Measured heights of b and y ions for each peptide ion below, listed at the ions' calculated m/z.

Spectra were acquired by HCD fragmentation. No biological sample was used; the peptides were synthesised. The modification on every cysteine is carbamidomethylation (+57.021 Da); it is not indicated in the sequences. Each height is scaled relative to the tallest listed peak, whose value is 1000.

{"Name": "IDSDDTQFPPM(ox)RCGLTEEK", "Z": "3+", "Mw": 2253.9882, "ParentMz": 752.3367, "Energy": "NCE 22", "peaks": [[147.113, 58, "y1"], [229.118, 371, "b2"], [546.204, 72, "b5"], [618.789, 73, "y10^2+"], [667.316, 628, "y11^2+"], [740.850, 272, "y12^2+"], [775.310, 56, "b7"], [804.879, 67, "y13^2+"], [855.403, 133, "y14^2+"], [912.916, 185, "y15^2+"], [922.379, 87, "b8"], [970.430, 242, "y16^2+"], [1013.946, 1000, "y17^2+"], [1071.459, 669, "y18^2+"]]}

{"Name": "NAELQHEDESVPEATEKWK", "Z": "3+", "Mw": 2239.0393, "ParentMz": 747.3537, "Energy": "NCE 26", "peaks": [[147.113, 59, "y1"], [186.087, 106, "b2"], [315.130, 57, "b3"], [461.287, 32, "y3"], [494.759, 1000, "y8^2+"], [533.725, 38, "b9^2+"], [544.293, 49, "y9^2+"], [577.241, 178, "b10^2+"], [762.414, 91, "y6"], [822.374, 43, "b7"], [842.894, 49, "y14^2+"], [891.457, 109, "y7"], [963.466, 80, "y16^2+"], [988.510, 613, "y8"], [1027.987, 59, "y17^2+"], [1066.444, 61, "b9"], [1153.476, 135, "b10"], [1252.544, 142, "b11"]]}

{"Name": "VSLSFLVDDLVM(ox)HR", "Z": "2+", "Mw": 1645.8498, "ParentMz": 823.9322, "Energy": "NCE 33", "peaks": [[175.119, 317, "y1"], [187.108, 299, "b2"], [300.192, 99, "b3"], [312.178, 252, "y2"], [387.224, 183, "b4"], [451.213, 23, "y7^2+"], [459.213, 295, "y3"], [500.748, 83, "y8^2+"], [534.292, 127, "b5"], [557.290, 100, "y9^2+"], [558.282, 199, "y4"], [630.824, 111, "y10^2+"], [647.376, 112, "b6"], [671.366, 311, "y5"], [674.340, 140, "y11^2+"], [730.882, 71, "y12^2+"], [774.398, 64, "y13^2+"], [786.393, 376, "y6"], [901.420, 930, "y7"], [976.499, 18, "b9"], [1000.488, 1000, "y8"], [1113.572, 551, "y9"], [1260.641, 232, "y10"], [1347.673, 233, "y11"], [1460.757, 28, "y12"]]}

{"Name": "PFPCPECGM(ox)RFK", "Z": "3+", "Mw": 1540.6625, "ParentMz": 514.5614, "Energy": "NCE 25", "peaks": [[147.113, 8, "y1"], [245.128, 163, "b2"], [294.181, 2, "y2"], [327.673, 2, "y5^2+"], [407.689, 14, "y6^2+"], [450.282, 3, "y3"], [502.212, 12, "b4"], [520.736, 60, "y8^2+"], [597.318, 2, "y4"], [599.265, 4, "b5"], [600.752, 34, "y9^2+"], [649.278, 1000, "y10^2+"], [654.339, 6, "y5"], [722.812, 90, "y11^2+"], [728.307, 7, "b6"], [814.370, 12, "y6"], [1040.465, 51, "y8"], [1200.496, 1, "y9"]]}

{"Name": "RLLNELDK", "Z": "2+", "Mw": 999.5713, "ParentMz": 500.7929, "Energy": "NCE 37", "peaks": [[147.113, 405, "y1"], [249.163, 9, "b4^2+"], [262.140, 403, "y2"], [270.192, 77, "b2"], [313.685, 20, "b5^2+"], [375.224, 79, "y3"], [383.277, 129, "b3"], [497.319, 393, "b4"], [504.266, 15, "y4"], [618.309, 17, "y5"], [626.362, 1000, "b5"], [731.393, 15, "y6"], [739.446, 159, "b6"], [844.477, 12, "y7"], [854.473, 344, "b7"]]}

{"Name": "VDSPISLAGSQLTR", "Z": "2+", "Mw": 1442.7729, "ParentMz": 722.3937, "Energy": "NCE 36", "peaks": [[175.119, 136, "y1"], [215.103, 136, "b2"], [276.167, 58, "y2"], [302.135, 54, "b3"], [517.309, 59, "y4"], [571.830, 48, "y11^2+"], [604.341, 92, "y5"], [661.363, 469, "y6"], [732.400, 775, "y7"], [845.484, 352, "y8"], [932.516, 1000, "y9"], [1045.600, 183, "y10"], [1142.653, 164, "y11"], [1229.685, 59, "y12"]]}

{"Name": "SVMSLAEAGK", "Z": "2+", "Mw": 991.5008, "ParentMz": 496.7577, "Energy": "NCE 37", "peaks": [[147.113, 197, "y1"], [187.108, 1000, "b2"], [204.134, 459, "y2"], [275.171, 995, "y3"], [294.671, 10, "y6^2+"], [318.148, 45, "b3"], [404.214, 475, "y4"], [475.251, 642, "y5"], [588.335, 365, "y6"], [675.367, 788, "y7"], [806.408, 615, "y8"]]}

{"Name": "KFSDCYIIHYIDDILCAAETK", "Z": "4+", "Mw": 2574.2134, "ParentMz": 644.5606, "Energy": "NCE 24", "peaks": [[147.113, 14, "y1"], [248.160, 77, "y2"], [260.142, 16, "y5^2+"], [276.171, 4, "b2"], [340.158, 261, "y6^2+"], [377.203, 40, "y3"], [396.700, 248, "y7^2+"], [401.165, 4, "b6^2+"], [448.240, 161, "y4"], [453.242, 11, "y8^2+"], [457.707, 7, "b7^2+"], [478.230, 19, "b4"], [519.277, 352, "y5"], [557.589, 11, "b13^3+"], [582.779, 15, "b9^2+"], [632.978, 12, "b15^3+"], [638.260, 8, "b5"], [664.311, 33, "b10^2+"], [679.308, 908, "y6"], [720.853, 42, "b11^2+"], [778.366, 39, "b12^2+"], [792.392, 236, "y7"], [801.324, 17, "b6"], [810.377, 7, "b20^3+"], [835.880, 958, "b13^2+"], [892.422, 1000, "b14^2+"], [914.408, 8, "b7"], [948.964, 212, "b15^2+"], [1027.492, 13, "b8"], [1028.979, 16, "b16^2+"], [1064.498, 8, "b17^2+"], [1164.537, 6, "b19^2+"], [1164.551, 6, "b9"]]}